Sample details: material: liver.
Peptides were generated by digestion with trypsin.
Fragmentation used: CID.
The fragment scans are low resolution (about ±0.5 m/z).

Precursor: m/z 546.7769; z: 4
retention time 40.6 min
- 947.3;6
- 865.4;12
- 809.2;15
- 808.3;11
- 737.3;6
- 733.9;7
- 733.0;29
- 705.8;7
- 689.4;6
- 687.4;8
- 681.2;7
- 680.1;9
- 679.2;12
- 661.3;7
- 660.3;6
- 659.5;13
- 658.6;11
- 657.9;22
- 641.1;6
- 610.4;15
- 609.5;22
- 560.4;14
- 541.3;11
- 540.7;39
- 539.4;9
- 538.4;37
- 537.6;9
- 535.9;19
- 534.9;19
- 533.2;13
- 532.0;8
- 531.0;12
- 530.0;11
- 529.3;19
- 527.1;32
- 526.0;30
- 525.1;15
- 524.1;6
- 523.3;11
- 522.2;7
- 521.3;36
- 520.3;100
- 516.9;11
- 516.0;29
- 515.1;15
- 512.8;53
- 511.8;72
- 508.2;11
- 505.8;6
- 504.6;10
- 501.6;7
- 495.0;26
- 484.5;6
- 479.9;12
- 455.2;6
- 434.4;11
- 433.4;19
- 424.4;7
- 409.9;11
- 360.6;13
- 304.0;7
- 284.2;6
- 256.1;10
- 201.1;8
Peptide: AHGH(+57.02)FLFVVGEDDKNLNSK
Estimated probability: 20%
Runners-up: AH(+57.02)GHFLFVVGEDDKNLNSK (confidence 20%); (+57.02)-AHGHFLFVVGEDDKNLNSK (confidence 20%)
Positional isomers that this scan does not fully resolve.
Annotation under the best match: 360.6 b6(2+), 409.9 y7(2+), 527.1 y14(3+), 533.2 b9(2+), 537.6 b14(3+), 560.4 y10(2+), 659.5 y12(2+) or y17(3+), 733.0 y13(2+)